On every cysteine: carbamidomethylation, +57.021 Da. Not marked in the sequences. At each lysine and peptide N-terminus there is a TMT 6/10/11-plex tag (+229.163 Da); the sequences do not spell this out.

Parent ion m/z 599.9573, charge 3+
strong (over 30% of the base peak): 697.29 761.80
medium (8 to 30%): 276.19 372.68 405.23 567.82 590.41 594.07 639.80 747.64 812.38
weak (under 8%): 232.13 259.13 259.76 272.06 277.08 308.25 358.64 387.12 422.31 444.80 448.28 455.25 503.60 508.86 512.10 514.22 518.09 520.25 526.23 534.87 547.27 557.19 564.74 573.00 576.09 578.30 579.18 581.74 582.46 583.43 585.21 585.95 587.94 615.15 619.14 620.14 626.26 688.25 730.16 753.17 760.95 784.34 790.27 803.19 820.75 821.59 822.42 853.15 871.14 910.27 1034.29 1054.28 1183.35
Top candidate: NRDEGSYQVDETR
Reliability: 99%
Modified residues: only the fixed ones | Precursor mass error: +0.5 ppm | Explained intensity: 74% | Backbone bonds with an ion: 9 of 12 | Observed mass: 1796.850 Da
Peak annotations: y_2 (276.19); y_3 (405.23); y_4 (520.25); y_5 (619.14); y_6 (747.64); y_7 (910.27); y_10 (1183.35); b_3++ (308.25); b_4++ (372.68); b_6++ (444.80); b_7++ (526.23); b_8++ (590.41); b_9++ (639.80); b_10++ (697.29); b_11++ (761.80); b_12++ (812.38); y_2-NH3 (259.13); y_3-H2O (387.12); b_5-NH3 (784.34); parent-H2O+++ (594.07); y_5 iso1 (620.14)

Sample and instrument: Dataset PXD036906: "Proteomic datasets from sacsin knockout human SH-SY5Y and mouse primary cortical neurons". The biological material was derived from Mus musculus. The digesting enzyme was trypsin. The fragments were produced by CID. Low-resolution MS/MS; allow 0.5 m/z on fragment masses.